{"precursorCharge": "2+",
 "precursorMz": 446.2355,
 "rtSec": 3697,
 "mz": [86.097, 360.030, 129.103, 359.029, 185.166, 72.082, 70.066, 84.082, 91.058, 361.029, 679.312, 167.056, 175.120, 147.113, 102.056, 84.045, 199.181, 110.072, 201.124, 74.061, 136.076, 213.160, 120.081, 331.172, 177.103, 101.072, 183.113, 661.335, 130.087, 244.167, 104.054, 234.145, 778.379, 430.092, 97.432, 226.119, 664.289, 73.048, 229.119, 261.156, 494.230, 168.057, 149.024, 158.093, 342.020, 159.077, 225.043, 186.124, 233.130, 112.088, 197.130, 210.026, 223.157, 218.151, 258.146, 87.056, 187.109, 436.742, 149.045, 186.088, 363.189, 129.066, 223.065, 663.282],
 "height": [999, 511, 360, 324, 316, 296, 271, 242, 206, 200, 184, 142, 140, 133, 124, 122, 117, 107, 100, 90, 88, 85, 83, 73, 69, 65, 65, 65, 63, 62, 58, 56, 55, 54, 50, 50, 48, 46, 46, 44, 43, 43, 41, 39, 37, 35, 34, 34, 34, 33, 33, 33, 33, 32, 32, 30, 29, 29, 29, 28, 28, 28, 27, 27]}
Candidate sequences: {"LVNAMESK": "very high, 99%"}
Calculated monoisotopic mass: 890.4532 Da
Mass error: +3.7 ppm
Share of listed intensity explained: 46%
Source protein: Centrosomal protein of 290 kDa (Cep290, Q6A078)
Measured neutral mass: 890.456 Da
Residues whose order the peaks leave open: N3-A4
Interpreted peaks:
86.097  immonium L/I
129.103  y1-H2O
185.166  a2
72.082  immonium V
84.082  immonium K-NH3
679.312  y6
147.113  y1
102.056  immonium E
84.045  immonium E-H2O
213.160  b2
130.087  y1-NH3
104.054  immonium M
234.145  y2
778.379  y7
494.230  y4
87.056  immonium N
363.189  y3

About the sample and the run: The sample comes from Mus musculus. Enzyme: trypsin. Run on Q Exactive Plus, fragmented with HCD.